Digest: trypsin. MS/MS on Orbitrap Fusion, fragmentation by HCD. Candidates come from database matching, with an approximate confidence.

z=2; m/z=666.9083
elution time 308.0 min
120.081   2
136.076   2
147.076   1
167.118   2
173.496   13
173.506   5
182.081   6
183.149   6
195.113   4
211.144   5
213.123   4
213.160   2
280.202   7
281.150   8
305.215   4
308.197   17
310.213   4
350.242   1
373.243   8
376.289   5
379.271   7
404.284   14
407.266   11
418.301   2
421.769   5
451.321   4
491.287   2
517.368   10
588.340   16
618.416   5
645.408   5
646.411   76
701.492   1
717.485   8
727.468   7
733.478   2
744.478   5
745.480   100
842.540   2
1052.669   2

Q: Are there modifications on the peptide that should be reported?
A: Yes, it bears a TMTpro tag on the N-terminus.

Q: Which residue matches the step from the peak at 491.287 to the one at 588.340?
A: The peaks are 97.053 apart, matching proline (P) with residue mass 97.053.

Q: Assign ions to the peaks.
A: 136.08 = imm. Y; 167.12 = int(PP-CO); 182.08 = y1; 183.15 = int(PI-CO); 195.11 = int(PP); 211.14 = int(PI); 213.16 = int(IV); 281.15 = y2; 305.22 = tag ion; 308.20 = int(PPI); 310.21 = int(PIV); 376.29 = a1; 404.28 = b1; 407.27 = int(VPPI); 491.29 = y4; 517.37 = b2; 588.34 = y5; 618.42 = a3; 646.41 = b3; 717.49 = a4; 727.47 = b4-H2O; 745.48 = b4; 842.54 = b5; 1052.67 = b7

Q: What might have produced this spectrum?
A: [TMTpro]-VLEVPPIVY
Match confidence: 99%
Other contenders: -

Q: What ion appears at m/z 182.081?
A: The signal at m/z 182.081 corresponds to y1, namely the last residue (Y), charge 1+.

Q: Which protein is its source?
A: Cytosolic acyl coenzyme A thioester hydrolase (Acot7, Q91V12), residues 174 to 182.